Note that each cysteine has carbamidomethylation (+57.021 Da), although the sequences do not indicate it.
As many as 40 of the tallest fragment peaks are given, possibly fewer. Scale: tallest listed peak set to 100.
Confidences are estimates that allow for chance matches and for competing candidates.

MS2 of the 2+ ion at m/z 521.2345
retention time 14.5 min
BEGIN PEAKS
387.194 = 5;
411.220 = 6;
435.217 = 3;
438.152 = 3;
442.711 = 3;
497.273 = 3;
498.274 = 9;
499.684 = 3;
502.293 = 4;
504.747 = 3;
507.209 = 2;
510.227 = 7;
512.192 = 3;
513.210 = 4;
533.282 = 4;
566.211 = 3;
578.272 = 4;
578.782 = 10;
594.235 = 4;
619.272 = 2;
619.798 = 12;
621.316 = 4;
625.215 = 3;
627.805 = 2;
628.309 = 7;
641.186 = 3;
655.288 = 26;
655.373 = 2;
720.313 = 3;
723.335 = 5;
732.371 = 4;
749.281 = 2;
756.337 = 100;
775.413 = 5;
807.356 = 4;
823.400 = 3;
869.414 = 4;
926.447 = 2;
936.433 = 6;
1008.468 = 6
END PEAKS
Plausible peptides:
* DGITDETYK (prob. 99%)
Molecular formula: C44H68N10O19; Calculated mass: 1040.4662 Da; Error: -11.3 ppm; Share of listed intensity explained: 50%; Source protein: histone deacetylase (PDIGIT_LOCUS7996, A0A9W4UHR0); Species: Periconia digitata; Measured neutral mass: 1040.454 Da
Assigned peaks:
387.194 → b4
411.220 → y3
435.217 → y7^2+
655.288 → y5
756.337 → y6
869.414 → y7
926.447 → y8

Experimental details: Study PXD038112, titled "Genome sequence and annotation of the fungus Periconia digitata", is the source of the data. The sample material stems from Periconia digitata. Peptides were generated by digestion with trypsin. MS instrument: timsTOF Pro.